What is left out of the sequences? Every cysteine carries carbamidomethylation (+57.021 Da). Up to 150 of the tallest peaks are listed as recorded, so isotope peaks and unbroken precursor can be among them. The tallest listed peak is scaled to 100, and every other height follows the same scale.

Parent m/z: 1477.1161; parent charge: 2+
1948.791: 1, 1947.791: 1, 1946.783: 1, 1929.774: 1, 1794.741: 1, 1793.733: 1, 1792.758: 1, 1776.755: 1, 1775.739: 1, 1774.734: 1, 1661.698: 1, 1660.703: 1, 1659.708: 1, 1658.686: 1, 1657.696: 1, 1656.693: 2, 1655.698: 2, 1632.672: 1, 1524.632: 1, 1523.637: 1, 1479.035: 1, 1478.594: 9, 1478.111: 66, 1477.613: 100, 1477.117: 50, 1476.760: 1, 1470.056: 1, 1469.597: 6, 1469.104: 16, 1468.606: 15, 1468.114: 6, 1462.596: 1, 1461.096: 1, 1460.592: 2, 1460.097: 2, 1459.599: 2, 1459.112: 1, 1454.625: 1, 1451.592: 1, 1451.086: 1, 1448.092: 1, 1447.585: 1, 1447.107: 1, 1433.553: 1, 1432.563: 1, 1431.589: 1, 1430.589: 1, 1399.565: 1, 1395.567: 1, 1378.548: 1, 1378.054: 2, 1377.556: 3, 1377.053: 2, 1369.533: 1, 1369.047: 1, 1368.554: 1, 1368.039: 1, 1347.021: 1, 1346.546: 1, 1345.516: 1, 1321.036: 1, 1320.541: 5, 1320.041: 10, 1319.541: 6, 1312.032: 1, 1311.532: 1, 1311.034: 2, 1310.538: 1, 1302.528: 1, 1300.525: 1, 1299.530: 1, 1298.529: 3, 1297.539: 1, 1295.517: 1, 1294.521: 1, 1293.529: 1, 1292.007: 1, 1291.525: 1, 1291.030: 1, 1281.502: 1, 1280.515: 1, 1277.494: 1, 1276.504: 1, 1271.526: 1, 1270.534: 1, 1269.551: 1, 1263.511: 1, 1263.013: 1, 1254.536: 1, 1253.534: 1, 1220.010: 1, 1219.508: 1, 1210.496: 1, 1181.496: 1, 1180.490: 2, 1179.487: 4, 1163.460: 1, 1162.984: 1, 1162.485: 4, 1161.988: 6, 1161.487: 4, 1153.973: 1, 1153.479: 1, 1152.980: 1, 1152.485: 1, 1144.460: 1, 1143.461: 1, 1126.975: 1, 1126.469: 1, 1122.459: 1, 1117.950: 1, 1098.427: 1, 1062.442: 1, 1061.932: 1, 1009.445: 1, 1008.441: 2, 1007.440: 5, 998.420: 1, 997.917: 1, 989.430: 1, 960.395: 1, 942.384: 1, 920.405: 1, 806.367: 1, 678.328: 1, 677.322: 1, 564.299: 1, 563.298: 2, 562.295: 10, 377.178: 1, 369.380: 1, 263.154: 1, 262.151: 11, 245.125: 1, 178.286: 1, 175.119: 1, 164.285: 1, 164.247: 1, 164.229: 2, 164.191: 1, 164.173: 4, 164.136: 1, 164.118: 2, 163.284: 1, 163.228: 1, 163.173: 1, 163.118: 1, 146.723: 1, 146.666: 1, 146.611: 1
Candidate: SLN(deam)GGSDAQESNHPQHNGDSNEDGKDSR [highly likely, 85%]; SLNGGSDAQ(deam)ESNHPQHNGDSNEDGKDSR [less likely, 15%]
Same sequence; the site is what is uncertain.
Modified residues: deamidation on N3
Monoisotopic mass: 2952.2102 Da
Bond coverage: 20 of 27
Protein match: PC4 and SFRS1-interacting protein (Psip1, Q99JF8)
Location: 475-502
Organism: Mus musculus
Neutral mass: 2952.218 Da
Residues whose order the peaks leave open: S1-L2, G5-Q9, S11-N12, G24-K25
Annotation for the leading candidate:
- 175.119: y1
- 245.125: y2-NH3
- 262.151: y2
- 263.154: y2 13C
- 377.178: y3
- 562.295: y5
- 563.298: y5 13C
- 564.299: y5 13C2
- 677.322: y6
- 678.328: y6 13C
- 806.367: y7
- 920.405: y8
- 942.384: b10-H2O
- 960.395: b10
- 989.430: y9-H2O
- 1007.440: y9
- 1008.441: y9 13C
- 1009.445: y9 13C2
- 1061.932: y19 2+
- 1062.442: y19 2+ 13C
- 1122.459: y10
- 1143.461: b12-H2O
- 1144.460: b12-H2O 13C
- 1152.485: y21-H2O 2+
- 1152.980: y21-NH3 2+
- 1153.479: y21-NH3 2+ 13C
- 1153.973: y21-NH3 2+ 13C2
- 1179.487: y11
- 1180.490: y11 13C
- 1181.496: y11 13C2
- 1210.496: y22-NH3 2+
- 1270.534: a13
- 1271.526: a13 13C
- 1276.504: y12-NH3
- 1280.515: b13-H2O
- 1281.502: b13-NH3
- 1291.030: y24 2+
- 1291.525: y24 2+ 13C
- 1293.529: y12
- 1298.529: b13
- 1299.530: b13 13C
- 1300.525: b13 13C2
- 1310.538: y25-H2O 2+
- 1311.034: y25-NH3 2+
- 1311.532: y25-NH3 2+ 13C
- 1312.032: y25-NH3 2+ 13C2
- 1319.541: y25 2+
- 1320.041: y25 2+ 13C
- 1320.541: y25 2+ 13C2
- 1321.036: y25 2+ 13C3
- 1346.546: b26 2+
- 1368.039: y26-H2O 2+
- 1368.554: y26-NH3 2+
- 1369.047: y26-NH3 2+ 13C
- 1377.053: y26 2+
- 1377.556: b14-H2O
- 1378.548: b14-H2O 13C
- 1395.567: b14
- 1430.589: y13
- 1431.589: y13 13C
- 1468.114: parent-H2O 2+
- 1468.606: parent-NH3 2+
- 1469.104: parent-NH3 2+ 13C
- 1469.597: parent-NH3 2+ 13C2
- 1477.117: parent 2+
- 1477.613: parent 2+ 13C
- 1478.111: parent 2+ 13C2
- 1523.637: b15
- 1524.632: b15 13C
- 1655.698: y15
- 1656.693: y15 13C
- 1657.696: y15 13C2
- 1658.686: y15 13C3
- 1660.703: b16
- 1661.698: b16 13C
- 1774.734: b17
- 1775.739: b17 13C
- 1776.755: b17 13C2
- 1792.758: y16
- 1929.774: b19-NH3
- 1946.783: b19
- 1947.791: b19 13C
- 1948.791: b19 13C2

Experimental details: Sample species: Mus musculus. The sample: material: chromatoid body from testis; genotype: Smg6 germ-cell conditional knockout (Ngn3-Cre); extract: DDX4 immunoprecipitation (chromatoid body isolation). The peptides result from digestion with trypsin. Peptides were fragmented with HCD and the spectra were recorded on LTQ Orbitrap Elite.